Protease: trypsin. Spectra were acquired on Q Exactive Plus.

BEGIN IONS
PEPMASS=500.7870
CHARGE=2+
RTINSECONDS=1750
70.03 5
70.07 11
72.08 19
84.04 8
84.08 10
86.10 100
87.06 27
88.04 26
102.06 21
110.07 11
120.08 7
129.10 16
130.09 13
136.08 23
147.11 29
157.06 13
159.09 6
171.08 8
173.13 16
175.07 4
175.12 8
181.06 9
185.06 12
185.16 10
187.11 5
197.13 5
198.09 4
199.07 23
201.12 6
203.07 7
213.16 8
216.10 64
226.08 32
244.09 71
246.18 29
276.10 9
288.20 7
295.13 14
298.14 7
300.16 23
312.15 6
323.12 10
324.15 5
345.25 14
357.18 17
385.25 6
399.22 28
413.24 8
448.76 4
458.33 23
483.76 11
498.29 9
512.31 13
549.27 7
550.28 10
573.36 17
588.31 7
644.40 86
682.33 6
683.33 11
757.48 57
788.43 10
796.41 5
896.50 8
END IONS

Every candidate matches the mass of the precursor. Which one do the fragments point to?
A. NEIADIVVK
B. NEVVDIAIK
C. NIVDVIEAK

A, sequence NEIADIVVK.

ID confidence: 0.99
Assignments: {"L/I immonium": 86.10, "y6": 644.40, "b2": 244.09, "a2": 216.10, "y7": 757.48, "b2-H2O": 226.08, "y2": 246.18, "y1": 147.11, "ADIV internal": 399.22, "a1": 87.06, "D immonium": 88.04, "IAD internal": 300.16, "y4": 458.33, "E immonium": 102.06, "V immonium": 72.08, "y5": 573.36, "b3": 357.18, "y1-H2O": 129.10, "y3": 345.25, "y1-NH3": 130.09, "K-NH3 immonium": 84.08, "IV-CO internal": 185.16, "IV internal": 213.16, "E-H2O immonium": 84.04, "IADI internal": 413.24}